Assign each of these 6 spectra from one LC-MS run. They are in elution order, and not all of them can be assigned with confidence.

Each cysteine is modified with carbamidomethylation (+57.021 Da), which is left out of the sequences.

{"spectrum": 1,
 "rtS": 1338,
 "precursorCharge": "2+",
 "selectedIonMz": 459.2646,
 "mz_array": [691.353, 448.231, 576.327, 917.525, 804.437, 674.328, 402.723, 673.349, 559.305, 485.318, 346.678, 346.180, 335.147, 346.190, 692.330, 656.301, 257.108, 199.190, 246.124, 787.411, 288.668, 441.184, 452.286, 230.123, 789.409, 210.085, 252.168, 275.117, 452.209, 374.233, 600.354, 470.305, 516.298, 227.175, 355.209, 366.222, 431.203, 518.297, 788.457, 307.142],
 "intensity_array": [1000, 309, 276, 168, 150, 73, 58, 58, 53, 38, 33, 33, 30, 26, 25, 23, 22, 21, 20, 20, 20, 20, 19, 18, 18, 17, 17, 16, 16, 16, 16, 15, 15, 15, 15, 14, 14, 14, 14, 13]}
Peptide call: LLDKLCR
How sure: 0.99
Elemental formula: C39H72N12O11S
Backbone bonds with an ion: 5 of 6
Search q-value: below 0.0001
Protein's organism: Caulobacter vibrioides
Identified fragments:
y2: 335.147
y3: 448.231
y4: 576.327
y4^2+: 288.668
y5: 691.353
y5^2+: 346.180
y6: 804.437
y6^2+: 402.723
b2: 227.175
y3-NH3: 431.203
y4-NH3: 559.305
y5-H2O: 673.349
y5-NH3: 674.328
y6-NH3: 787.411
b4-H2O: 452.286
p: 917.525

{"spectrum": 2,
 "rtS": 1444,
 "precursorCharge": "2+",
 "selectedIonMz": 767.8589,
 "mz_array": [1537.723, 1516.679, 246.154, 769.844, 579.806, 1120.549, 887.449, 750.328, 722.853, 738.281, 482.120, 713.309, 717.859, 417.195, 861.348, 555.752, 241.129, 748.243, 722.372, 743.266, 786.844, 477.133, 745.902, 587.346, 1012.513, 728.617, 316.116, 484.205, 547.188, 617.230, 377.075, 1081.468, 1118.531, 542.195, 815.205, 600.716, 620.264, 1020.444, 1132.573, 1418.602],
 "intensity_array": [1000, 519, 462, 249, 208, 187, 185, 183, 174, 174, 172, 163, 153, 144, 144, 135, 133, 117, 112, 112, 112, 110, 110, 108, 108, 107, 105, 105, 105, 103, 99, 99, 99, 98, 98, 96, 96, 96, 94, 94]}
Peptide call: KGACCAGQDILDAR
How sure: 0.90
Elemental formula: C60H103N21O22S2
Backbone bonds with an ion: 4 of 13
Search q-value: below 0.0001
Protein's organism: Caulobacter vibrioides
Identified fragments:
y2: 246.154
y5: 587.346
y8: 887.449
y10: 1118.531
b4: 417.195

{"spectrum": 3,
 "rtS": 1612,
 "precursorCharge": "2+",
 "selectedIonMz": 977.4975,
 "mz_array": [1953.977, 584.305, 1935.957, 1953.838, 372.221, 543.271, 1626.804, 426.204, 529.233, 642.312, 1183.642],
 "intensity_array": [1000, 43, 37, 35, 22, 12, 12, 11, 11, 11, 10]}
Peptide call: EAQELAEQLKTEPDGPAK
How sure: 0.60
Identified fragments:
y4: 372.221
y6: 584.305
y11: 1183.642
b6: 642.312
p: 1953.977

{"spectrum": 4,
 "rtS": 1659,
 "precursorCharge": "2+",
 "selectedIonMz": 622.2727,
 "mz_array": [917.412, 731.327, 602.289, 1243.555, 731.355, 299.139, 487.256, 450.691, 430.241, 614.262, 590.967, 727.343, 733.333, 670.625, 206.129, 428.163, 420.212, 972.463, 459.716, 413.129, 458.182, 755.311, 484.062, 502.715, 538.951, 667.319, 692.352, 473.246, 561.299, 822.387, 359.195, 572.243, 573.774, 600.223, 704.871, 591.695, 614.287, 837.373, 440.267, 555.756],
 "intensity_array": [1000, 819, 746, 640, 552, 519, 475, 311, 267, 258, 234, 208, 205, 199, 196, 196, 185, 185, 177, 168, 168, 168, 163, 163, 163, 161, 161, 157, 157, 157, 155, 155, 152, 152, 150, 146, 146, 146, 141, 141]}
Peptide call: YYWEDGAPRS
How sure: 0.99
Elemental formula: C57H74N14O18
Backbone bonds with an ion: 5 of 9
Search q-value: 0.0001
Protein's organism: Caulobacter vibrioides
Identified fragments:
y4: 430.241
y5: 487.256
y6: 602.289
y7: 731.327
y8: 917.412
y8-NH3^2+: 450.691
a2: 299.139

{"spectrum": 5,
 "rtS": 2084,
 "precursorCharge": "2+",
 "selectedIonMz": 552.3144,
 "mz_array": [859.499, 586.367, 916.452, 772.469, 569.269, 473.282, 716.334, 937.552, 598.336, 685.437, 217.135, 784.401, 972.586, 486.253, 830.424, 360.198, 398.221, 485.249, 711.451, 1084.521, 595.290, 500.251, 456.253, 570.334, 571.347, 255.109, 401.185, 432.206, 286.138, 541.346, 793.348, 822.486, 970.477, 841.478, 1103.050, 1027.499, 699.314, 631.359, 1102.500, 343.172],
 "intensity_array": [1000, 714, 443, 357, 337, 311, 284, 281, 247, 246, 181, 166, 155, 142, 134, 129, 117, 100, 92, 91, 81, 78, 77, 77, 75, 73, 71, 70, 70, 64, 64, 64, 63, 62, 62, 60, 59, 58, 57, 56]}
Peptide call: MLSSVLIANR
How sure: 0.99
Elemental formula: C47H86N14O14S
Backbone bonds with an ion: 7 of 9
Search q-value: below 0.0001
Protein's organism: Caulobacter vibrioides
Identified fragments:
y3: 360.198
y4: 473.282
y5: 586.367
y6: 685.437
y7: 772.469
y8: 859.499
y9: 972.586
y3-NH3: 343.172
y4-NH3: 456.253
b4-H2O: 401.185
b5-H2O: 500.251
a2: 217.135

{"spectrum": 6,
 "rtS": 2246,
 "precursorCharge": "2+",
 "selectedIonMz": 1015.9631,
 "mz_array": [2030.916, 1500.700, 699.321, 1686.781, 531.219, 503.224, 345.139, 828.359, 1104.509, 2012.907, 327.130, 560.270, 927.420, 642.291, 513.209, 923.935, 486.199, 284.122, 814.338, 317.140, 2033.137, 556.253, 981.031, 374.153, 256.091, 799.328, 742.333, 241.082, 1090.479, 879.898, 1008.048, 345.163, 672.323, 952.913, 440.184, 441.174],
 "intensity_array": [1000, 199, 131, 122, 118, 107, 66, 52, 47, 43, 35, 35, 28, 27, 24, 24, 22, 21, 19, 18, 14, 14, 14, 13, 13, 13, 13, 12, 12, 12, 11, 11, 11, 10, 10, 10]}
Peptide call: ADSAWPADLYLEGSDQHR
How sure: 0.90
Elemental formula: C88H127N25O31
Backbone bonds with an ion: 8 of 17
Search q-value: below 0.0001
Protein's organism: Caulobacter vibrioides
Identified fragments:
y5: 642.291
y7: 828.359
y9: 1104.509
y13: 1500.700
y14: 1686.781
b4: 345.139
b5: 531.219
b7: 699.321
b8: 814.338
b9: 927.420
b10: 1090.479
y13-NH3^2+: 742.333
b3-H2O: 256.091
b4-H2O: 327.130
b5-H2O: 513.209
a5: 503.224
p: 2030.916
internal PAD: 284.122
internal PADLY: 560.270

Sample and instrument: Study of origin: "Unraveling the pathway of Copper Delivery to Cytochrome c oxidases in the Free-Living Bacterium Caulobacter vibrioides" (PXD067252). Origin (species): Caulobacter vibrioides NA1000. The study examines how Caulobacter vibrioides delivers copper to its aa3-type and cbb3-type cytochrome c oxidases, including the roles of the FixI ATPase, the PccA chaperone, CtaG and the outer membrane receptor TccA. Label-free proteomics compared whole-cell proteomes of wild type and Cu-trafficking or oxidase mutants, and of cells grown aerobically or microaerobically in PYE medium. Sample details: strain: NA1000; material: whole cells. Protease for the digest: trypsin. The experiment used timsTOF Pro as its mass spectrometer.